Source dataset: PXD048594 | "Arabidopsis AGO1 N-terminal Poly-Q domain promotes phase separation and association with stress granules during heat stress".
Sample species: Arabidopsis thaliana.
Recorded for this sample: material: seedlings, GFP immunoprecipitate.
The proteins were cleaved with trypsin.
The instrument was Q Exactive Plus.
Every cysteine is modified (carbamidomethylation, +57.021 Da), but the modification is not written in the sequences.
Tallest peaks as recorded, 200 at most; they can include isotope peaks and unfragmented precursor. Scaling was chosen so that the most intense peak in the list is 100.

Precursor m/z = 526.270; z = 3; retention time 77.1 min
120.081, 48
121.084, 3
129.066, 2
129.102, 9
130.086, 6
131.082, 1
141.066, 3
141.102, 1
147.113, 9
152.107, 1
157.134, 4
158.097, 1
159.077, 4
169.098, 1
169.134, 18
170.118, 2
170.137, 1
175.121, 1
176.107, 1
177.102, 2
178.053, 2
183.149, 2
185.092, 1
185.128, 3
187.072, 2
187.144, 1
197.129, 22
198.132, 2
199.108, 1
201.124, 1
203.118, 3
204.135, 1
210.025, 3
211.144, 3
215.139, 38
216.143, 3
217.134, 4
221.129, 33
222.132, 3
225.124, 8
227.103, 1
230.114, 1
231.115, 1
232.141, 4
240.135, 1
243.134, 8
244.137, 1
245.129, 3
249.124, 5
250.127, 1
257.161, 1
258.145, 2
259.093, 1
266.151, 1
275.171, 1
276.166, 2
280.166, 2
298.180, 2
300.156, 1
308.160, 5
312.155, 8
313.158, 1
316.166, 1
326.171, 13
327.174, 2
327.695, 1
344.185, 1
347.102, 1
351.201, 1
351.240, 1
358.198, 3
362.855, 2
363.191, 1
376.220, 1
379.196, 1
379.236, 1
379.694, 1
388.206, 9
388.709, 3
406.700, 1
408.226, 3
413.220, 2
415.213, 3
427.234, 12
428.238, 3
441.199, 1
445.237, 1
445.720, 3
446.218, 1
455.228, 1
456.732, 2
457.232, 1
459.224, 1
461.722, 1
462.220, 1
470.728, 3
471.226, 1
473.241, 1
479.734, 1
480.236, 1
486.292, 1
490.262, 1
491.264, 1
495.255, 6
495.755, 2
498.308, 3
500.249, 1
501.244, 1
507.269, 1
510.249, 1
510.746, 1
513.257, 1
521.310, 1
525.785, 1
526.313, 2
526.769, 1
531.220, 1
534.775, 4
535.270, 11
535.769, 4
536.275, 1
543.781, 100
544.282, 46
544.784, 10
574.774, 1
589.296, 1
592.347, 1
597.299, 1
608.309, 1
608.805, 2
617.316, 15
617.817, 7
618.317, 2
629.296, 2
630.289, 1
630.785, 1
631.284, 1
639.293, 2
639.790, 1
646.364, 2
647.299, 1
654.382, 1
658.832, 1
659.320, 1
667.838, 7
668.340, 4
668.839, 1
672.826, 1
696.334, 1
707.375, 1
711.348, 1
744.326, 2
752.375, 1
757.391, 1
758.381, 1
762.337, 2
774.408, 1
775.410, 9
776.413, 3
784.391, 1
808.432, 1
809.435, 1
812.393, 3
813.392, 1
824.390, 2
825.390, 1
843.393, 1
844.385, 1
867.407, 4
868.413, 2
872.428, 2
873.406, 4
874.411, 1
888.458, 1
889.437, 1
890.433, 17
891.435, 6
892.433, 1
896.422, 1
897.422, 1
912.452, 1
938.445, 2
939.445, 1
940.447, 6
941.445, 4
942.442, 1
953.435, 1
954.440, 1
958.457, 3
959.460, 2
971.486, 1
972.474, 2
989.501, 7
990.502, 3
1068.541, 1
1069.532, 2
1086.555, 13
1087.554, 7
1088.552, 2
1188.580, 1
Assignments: 147.113 -> y1, 275.171 -> y2, 376.220 -> y3, 490.262 -> y4, 646.364 -> y5, 775.410 -> y6, 388.206 -> y6 2+, 890.433 -> y7, 445.720 -> y7 2+, 989.501 -> y8, 495.255 -> y8 2+, 1086.555 -> y9, 543.781 -> y9 2+, 617.316 -> y10 2+, 667.838 -> y11 2+, 243.134 -> b2, 344.185 -> b3, 129.102 -> y1-H2O, 130.086 -> y1-NH3, 257.161 -> y2-H2O, 258.145 -> y2-NH3, 757.391 -> y6-H2O, 758.381 -> y6-NH3, 379.694 -> y6-NH3 2+, 872.428 -> y7-H2O, 873.406 -> y7-NH3, 971.486 -> y8-H2O, 972.474 -> y8-NH3, 1068.541 -> y9-H2O, 534.775 -> y9-H2O 2+, 608.309 -> y10-H2O 2+, 608.805 -> y10-NH3 2+, 658.832 -> y11-H2O 2+, 659.320 -> y11-NH3 2+, 225.124 -> b2-H2O, 326.171 -> b3-H2O, 473.241 -> b4-H2O, 784.391 -> b7-H2O, 1069.532 -> b9-H2O, 535.270 -> b9-H2O 2+, 215.139 -> a2, 169.134 -> internal PV-CO, 197.129 -> internal PV, 217.134 -> internal FP-CO, 221.129 -> internal TF-CO, 230.114 -> internal TQ, 231.115 -> internal TF-H2O, 245.129 -> internal FP, 249.124 -> internal TF, 312.155 -> internal PVD, 441.199 -> internal PVDE, 459.224 -> internal FPVD, 500.249 -> internal VDER, 501.244 -> internal ERNT, 597.299 -> internal PVDER, 711.348 -> internal PVDERN, 120.081 -> F immonium, 121.084 -> F immonium isotope, 170.137 -> internal PV-CO isotope, 198.132 -> internal PV isotope, 216.143 -> a2 isotope, 222.132 -> internal TF-CO isotope, 244.137 -> b2 isotope, 250.127 -> internal TF isotope, 313.158 -> internal PVD isotope, 327.174 -> b3-H2O isotope, 388.709 -> y6 2+ isotope, 446.218 -> y7 2+ isotope, 491.264 -> y4 isotope, 495.755 -> y8 2+ isotope, 535.769 -> b9-H2O 2+ isotope, 536.275 -> b9-H2O 2+ 2nd isotope, 544.282 -> y9 2+ isotope, 544.784 -> y9 2+ 2nd isotope, 617.817 -> y10 2+ isotope, 618.317 -> y10 2+ 2nd isotope, 668.340 -> y11 2+ isotope, 668.839 -> y11 2+ 2nd isotope, 776.413 -> y6 isotope, 874.411 -> y7-NH3 isotope, 891.435 -> y7 isotope, 892.433 -> y7 2nd isotope, 990.502 -> y8 isotope, 1087.554 -> y9 isotope, 1088.552 -> y9 2nd isotope
Best candidate: ELTFPVDERNTQK
How sure: 0.99
Calculated mass: 1575.7893 Da
Share of listed intensity explained: 76%
Bond coverage: 11 of 12
Measured neutral mass: 1575.788 Da
Order not shown by the fragments: E1-L2